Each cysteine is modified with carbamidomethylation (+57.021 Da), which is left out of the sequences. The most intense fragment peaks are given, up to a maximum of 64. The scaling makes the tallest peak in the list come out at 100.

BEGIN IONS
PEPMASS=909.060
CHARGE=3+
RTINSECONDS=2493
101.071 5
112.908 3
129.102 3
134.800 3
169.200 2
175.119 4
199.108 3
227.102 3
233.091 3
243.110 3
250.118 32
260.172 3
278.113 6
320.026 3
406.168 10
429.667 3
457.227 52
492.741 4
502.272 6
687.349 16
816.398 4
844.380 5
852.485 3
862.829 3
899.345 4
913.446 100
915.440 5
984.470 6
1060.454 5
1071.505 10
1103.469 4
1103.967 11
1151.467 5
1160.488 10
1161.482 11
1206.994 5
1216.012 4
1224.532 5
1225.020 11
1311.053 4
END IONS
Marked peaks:
* 101.071 = immonium Q
* 175.119 = y1
* 199.108 = int PE-28
* 227.102 = int PE
* 243.110 = int QN
* 250.118 = a2
* 278.113 = b2
* 406.168 = b3
* 457.227 = y8^2+
* 492.741 = y9^2+
* 502.272 = y4
* 687.349 = y6
* 816.398 = y7
* 862.829 = b16-17^2+
* 913.446 = y8
* 984.470 = y9
* 1071.505 = y10
* 1103.469 = y21^2+
* 1160.488 = y22^2+
* 1216.012 = y23-17^2+
* 1224.532 = y23^2+
Suggested sequence: NYQNSESGEKN[Deamidated]EGSESAPEGQAQQR (confidence 80%); else NYQN[Deamidated]SESGEKNEGSESAPEGQAQQR (confidence 5%)
Protein match: Y-box-binding protein 1 (YBX1, P67809); Protein's organism: Homo sapiens; Precursor neutral mass: 2724.158 Da

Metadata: The sample originates from Homo sapiens. Sample details: material: colorectal tissue, microdissected cells (FFPE); clinical group: adenoma. Fragmentation type: HCD.